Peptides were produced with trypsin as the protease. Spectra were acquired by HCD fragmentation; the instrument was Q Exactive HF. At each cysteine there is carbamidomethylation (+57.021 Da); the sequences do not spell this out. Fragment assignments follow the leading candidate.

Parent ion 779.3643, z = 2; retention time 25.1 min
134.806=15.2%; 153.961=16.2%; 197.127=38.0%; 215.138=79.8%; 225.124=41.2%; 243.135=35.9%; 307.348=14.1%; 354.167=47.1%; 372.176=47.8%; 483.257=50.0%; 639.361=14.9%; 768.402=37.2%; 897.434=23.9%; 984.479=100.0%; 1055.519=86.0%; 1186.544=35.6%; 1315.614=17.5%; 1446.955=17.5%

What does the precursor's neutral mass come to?
Applying (m/z − 1.00728) × 2 yields 1556.714 Da.

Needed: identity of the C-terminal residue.
Alanine, symbol A.

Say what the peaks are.
984.479: y9
1055.519: y10
215.138: a2
483.257: y5
372.176: b3
354.167: b3-H2O
225.124: b2-H2O
768.402: y7
243.135: b2
1186.544: y11
897.434: y8
1315.614: y12
639.361: y6

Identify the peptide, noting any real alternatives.
- EIEMASEERPPAQA (firm, 99%)

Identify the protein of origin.
Microtubule-associated protein 4 (MAP4, P27816), residues 225 to 238.

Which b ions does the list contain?
b2 and b3.

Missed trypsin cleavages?
Missed sites: 0.